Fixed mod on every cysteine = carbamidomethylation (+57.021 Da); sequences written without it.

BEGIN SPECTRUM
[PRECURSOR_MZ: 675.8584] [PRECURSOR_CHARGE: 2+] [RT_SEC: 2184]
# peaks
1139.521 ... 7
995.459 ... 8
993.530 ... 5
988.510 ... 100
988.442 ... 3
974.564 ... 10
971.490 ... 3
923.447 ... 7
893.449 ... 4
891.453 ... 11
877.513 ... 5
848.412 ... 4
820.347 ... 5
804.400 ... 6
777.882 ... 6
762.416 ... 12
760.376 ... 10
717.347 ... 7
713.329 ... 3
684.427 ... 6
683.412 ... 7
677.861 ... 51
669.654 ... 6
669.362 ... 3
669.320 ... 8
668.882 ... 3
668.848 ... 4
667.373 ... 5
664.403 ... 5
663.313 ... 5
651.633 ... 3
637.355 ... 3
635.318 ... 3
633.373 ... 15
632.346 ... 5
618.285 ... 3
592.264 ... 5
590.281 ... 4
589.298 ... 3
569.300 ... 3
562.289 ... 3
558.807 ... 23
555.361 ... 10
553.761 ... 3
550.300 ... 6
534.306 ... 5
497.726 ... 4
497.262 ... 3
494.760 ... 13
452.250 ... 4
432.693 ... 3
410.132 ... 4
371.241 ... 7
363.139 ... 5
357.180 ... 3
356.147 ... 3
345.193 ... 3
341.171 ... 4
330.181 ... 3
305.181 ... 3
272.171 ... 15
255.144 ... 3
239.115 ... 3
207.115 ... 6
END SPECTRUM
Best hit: SFKPEEVYVPR (prob. 99%)
Theoretical neutral mass: 1349.6980 Da
Precursor mass error: +3.2 ppm
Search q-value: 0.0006
Peaks accounted for: 207.12 [a2] | 255.14 [y2-NH3] | 272.17 [y2] | 345.19 [b3-H2O] | 356.15 [internal PEE] | 371.24 [y3] | 494.76 [y8^2] | 534.31 [y4] | 550.30 [y9-NH3^2] | 558.81 [y9^2] | 589.30 [b5] | 632.35 [y10^2] | 633.37 [y5] | 717.35 [internal PEEVYV] | 762.42 [y6] | 891.45 [y7] | 971.49 [y8-NH3] | 988.51 [y8]

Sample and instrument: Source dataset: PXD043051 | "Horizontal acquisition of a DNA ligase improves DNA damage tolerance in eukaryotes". Sample: Adineta vaga. Sample details: material: whole animal soluble protein extract. The protease used was trypsin. For these measurements the instrument was timsTOF Pro.